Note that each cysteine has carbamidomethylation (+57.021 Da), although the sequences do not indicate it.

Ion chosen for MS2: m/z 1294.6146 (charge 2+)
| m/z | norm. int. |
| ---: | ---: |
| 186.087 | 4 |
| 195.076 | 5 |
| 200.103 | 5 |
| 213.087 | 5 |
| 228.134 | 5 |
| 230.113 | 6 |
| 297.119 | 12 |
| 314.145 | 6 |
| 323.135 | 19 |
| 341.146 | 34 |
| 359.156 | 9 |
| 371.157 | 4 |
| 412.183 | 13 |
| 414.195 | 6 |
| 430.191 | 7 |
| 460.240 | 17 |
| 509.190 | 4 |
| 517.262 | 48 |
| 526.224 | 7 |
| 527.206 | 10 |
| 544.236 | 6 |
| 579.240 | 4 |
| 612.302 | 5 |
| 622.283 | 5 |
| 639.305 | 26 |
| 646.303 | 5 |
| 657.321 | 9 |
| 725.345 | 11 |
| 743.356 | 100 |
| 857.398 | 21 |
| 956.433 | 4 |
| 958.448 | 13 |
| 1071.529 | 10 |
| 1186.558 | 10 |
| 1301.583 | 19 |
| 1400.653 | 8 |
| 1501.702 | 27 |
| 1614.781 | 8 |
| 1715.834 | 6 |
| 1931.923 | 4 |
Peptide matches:
1. ETQANLDTTITVDDLTNPEGPSEK, probability 0.99
Modifications: none | Molecular formula: C107H174N28O46 | Intensity explained: 90% | Bond coverage: 17 of 23 | Neutral mass: 2587.215 Da | Order not fixed by the main ion series: E1-Q3, D7-T8, P21-K24
Labelled peaks: internal AN 186.087, internal QA 200.103, b2-18 213.087, internal NL 228.134, internal TQ 230.113, internal QAN 314.145, b3-18 341.146, b3 359.156, internal EGPS 371.157, b4-18 412.183, internal ANLD 414.195, b4 430.191, y4 460.240, y5 517.262, b5-18 526.224, b5-17 527.206, b5 544.236, b6-18 639.305, y6 646.303, b6 657.321, y7-18 725.345, y7 743.356, y8 857.398, b9-18 956.433, y9 958.448, y10 1071.529, y11 1186.558, y12 1301.583, y13 1400.653, y14 1501.702, y15 1614.781, y16 1715.834, y18 1931.923

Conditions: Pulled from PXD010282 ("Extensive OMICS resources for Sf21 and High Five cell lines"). The study's record names Spodoptera frugiperda and Trichoplusia ni. Sample conditions: strain: Sf21; material: cells; extract: tryptic peptides, high pH reversed-phase prefractionated; method: MaxQuant Andromeda peak list, HCD FTMS. Digest: trypsin. Note that fragments of known charge are reported as if singly charged.